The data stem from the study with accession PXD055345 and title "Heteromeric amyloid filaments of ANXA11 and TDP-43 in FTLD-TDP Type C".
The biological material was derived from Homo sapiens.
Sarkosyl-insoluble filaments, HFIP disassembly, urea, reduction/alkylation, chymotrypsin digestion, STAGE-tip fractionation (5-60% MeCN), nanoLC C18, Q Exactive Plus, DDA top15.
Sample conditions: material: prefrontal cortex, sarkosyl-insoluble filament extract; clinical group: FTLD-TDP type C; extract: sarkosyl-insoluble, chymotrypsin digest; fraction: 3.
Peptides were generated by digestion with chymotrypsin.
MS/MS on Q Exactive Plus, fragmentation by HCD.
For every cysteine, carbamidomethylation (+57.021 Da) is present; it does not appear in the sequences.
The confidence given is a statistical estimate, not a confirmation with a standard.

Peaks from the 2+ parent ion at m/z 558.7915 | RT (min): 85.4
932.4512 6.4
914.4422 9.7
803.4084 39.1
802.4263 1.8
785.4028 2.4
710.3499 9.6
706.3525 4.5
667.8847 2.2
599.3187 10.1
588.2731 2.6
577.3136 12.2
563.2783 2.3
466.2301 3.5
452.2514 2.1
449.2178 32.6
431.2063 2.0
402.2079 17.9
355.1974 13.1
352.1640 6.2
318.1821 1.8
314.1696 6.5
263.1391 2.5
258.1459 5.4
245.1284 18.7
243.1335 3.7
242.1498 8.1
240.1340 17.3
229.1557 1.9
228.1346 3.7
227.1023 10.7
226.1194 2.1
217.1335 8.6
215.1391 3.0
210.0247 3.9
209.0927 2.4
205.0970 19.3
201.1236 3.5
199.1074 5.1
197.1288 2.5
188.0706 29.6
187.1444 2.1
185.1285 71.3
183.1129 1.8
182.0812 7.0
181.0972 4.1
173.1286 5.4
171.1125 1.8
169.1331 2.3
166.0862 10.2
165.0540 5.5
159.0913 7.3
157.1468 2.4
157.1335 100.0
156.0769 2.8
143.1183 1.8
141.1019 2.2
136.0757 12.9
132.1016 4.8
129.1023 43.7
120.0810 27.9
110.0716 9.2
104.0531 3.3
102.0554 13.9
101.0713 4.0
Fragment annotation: [(205.0970, "y_1+ +W"), (352.1640, "y_2+ +F"), (449.2178, "y_3+ +P"), (577.3136, "y_4+ +K"), (706.3525, "y_5+ +E"), (803.4084, "y_6+ +P"), (402.2079, "y_6++"), (932.4512, "y_7+ +E"), (185.1285, "b_2+ +AL"), (314.1696, "b_3+ +E"), (431.2063, "y_3-H2O+"), (785.4028, "y_6-H2O+"), (914.4422, "y_7-H2O+"), (157.1335, "a_2+"), (199.1074, "int. EP-CO"), (209.0927, "int. EP-H2O"), (215.1391, "int. LE-CO"), (217.1335, "int. PF-CO"), (227.1023, "int. EP"), (240.1340, "int. EK-H2O"), (243.1335, "int. LE"), (245.1284, "int. PF"), (258.1459, "int. EK"), (355.1974, "int. PEK"), (452.2514, "int. PEKP"), (599.3187, "int. PEKPF"), (102.0554, "E immonium"), (120.0810, "F immonium"), (159.0913, "W immonium")]
Proposed sequence: ALEPEKPFW, near certain
Modified residues: none
Cleavages seen: 7 of 8
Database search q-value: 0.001
Species: Homo sapiens
Stretches of unproven order: A1-L2